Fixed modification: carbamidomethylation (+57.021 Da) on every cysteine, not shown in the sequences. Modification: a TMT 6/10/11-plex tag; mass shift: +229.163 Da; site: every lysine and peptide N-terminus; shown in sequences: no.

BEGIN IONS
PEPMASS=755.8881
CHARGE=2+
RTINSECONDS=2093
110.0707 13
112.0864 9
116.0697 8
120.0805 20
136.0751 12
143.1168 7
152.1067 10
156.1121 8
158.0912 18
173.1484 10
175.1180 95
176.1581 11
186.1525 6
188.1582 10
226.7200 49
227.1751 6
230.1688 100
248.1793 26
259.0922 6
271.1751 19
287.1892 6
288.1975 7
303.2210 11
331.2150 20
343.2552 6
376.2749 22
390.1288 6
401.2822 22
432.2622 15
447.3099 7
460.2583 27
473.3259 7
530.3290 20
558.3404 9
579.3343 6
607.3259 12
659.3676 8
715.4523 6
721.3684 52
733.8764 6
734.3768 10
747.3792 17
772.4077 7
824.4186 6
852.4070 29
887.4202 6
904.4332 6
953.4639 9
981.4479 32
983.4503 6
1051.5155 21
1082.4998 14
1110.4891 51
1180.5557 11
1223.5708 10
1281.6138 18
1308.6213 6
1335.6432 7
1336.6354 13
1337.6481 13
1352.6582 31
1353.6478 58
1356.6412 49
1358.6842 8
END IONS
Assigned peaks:
175.1180: y1 +R
288.1975: y2 +L
401.2822: y3 +I
530.3290: y4 +E
659.3676: y5 +E
1051.5155: y8 +FNM
1180.5557: y9 +E
331.2150: b1 +T
460.2583: b2 +E
607.3259: b3 +F
721.3684: b4 +N
852.4070: b5 +M
981.4479: b6 +E
1110.4891: b7 +E
1223.5708: b8 +I
158.0912: y1-NH3
271.1751: y2-NH3
887.4202: y7-NH3
303.2210: a1
432.2622: a2
579.3343: a3
824.4186: a5
953.4639: a6
1082.4998: a7
747.3792: p-NH3²⁺
227.1751: int IL
259.0922: int EE
390.1288: int MEE
112.0864: Imm-R-NH3
120.0805: Imm-F
230.1688: intact tag
Best hit: TEFNMEEILR [99%]
PTMs: only the fixed ones
Share of listed intensity explained: 59%
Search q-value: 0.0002
Neutral mass: 1509.762 Da

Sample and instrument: Taxon: Arabidopsis thaliana. Recorded for this sample: material: whole seedlings. The protein sample was treated with trypsin for digestion. For these measurements the instrument was Q Exactive and fragmentation was done by HCD.